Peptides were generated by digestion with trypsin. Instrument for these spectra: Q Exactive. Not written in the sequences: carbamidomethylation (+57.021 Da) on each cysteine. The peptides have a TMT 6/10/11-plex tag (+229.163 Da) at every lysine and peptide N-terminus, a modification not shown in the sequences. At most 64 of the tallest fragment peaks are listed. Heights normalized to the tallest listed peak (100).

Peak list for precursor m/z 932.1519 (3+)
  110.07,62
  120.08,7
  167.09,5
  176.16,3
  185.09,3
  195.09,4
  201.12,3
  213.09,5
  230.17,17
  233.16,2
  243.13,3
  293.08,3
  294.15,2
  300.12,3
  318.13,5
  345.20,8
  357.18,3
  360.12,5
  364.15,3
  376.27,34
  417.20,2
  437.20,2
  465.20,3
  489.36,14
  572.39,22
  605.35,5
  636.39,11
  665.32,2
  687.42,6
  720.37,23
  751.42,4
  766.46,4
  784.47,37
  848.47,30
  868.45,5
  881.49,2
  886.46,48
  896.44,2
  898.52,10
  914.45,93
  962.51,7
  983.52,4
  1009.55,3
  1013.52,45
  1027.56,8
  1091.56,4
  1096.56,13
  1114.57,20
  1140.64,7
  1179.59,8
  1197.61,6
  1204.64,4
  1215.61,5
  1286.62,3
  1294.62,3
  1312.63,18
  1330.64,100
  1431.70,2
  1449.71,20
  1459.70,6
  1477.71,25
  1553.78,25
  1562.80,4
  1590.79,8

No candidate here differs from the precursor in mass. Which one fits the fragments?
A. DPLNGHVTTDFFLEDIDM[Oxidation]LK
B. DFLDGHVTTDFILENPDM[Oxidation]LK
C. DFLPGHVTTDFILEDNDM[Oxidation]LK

Final answer: B, DFLDGHVTTDFILENPDM[Oxidation]LK.

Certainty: 99%
Explained peaks:
* 110.07 = imm. H
* 120.08 = imm. F
* 167.09 = int. GH-CO
* 185.09 = int. PD-CO
* 195.09 = int. GH
* 201.12 = int. VT
* 213.09 = int. PD
* 230.17 = tag ion
* 243.13 = int. LE
* 294.15 = int. GHV
* 300.12 = int. TTD-H2O
* 318.13 = int. TTD
* 345.20 = b1
* 357.18 = int. LEN
* 360.12 = int. PDM[Oxidation]
* 364.15 = int. TDF
* 376.27 = y1
* 417.20 = int. VTTD
* 465.20 = int. TTDF
* 489.36 = y2
* 572.39 = y3-CH4SO
* 605.35 = b3
* 636.39 = y3
* 687.42 = y4-CH4SO
* 720.37 = b4
* 751.42 = y4
* 784.47 = y5-CH4SO
* 848.47 = y5
* 886.46 = a6
* 896.44 = b6-H2O
* 898.52 = y6-CH4SO
* 914.45 = b6
* 962.51 = y6
* 1013.52 = b7
* 1027.56 = y7-CH4SO
* 1091.56 = y7
* 1096.56 = b8-H2O
* 1114.57 = b8
* 1140.64 = y8-CH4SO
* 1197.61 = b9-H2O
* 1204.64 = y8
* 1215.61 = b9
* 1312.63 = b10-H2O
* 1330.64 = b10
* 1449.71 = a11
* 1459.70 = b11-H2O
* 1477.71 = b11
* 1562.80 = y11-NH3
* 1590.79 = b12